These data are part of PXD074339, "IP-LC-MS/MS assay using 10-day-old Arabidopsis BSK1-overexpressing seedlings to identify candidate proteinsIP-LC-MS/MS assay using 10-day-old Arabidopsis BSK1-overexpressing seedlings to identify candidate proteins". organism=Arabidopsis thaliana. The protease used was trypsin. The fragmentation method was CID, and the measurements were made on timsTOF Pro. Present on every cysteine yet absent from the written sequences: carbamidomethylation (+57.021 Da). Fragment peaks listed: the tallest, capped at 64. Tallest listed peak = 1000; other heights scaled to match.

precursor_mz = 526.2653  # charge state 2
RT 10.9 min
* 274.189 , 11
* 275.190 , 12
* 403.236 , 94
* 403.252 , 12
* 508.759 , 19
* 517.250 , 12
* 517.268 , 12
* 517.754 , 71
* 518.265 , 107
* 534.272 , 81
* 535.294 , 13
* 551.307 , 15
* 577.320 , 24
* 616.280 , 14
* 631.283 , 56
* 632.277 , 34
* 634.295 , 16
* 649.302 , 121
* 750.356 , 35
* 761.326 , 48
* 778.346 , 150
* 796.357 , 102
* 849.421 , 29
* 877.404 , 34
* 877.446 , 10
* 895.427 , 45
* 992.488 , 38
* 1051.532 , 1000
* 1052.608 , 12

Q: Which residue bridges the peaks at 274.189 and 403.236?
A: For a gap of 129.047, the match is glutamate (E), with residue mass 129.043.

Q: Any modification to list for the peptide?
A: None.

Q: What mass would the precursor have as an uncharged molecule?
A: 1050.516 Da. Working: subtract the proton mass 1.00728 from the m/z, then multiply by 2.

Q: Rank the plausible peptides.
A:
  RVYDDEVR (high, 99%)

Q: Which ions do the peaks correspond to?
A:
274.189 → y2
403.236 → y3
518.265 → y4
796.357 → y6
895.427 → y7
534.272 → b4
649.302 → b5
778.346 → b6
517.250 → b4-NH3
631.283 → b5-H2O
632.277 → b5-NH3
761.326 → b6-NH3
750.356 → a6
517.268 → parent-H2O 2+
517.754 → parent-NH3 2+
1051.532 → parent

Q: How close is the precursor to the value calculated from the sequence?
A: The calculated m/z comes out at 526.2620, for an error of +6.3 ppm.

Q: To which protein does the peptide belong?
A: Ribulose bisphosphate carboxylase/oxygenase activase, chloroplastic (RCA, P10896), residues 351 to 358 (other genes whose proteins hold it: 1).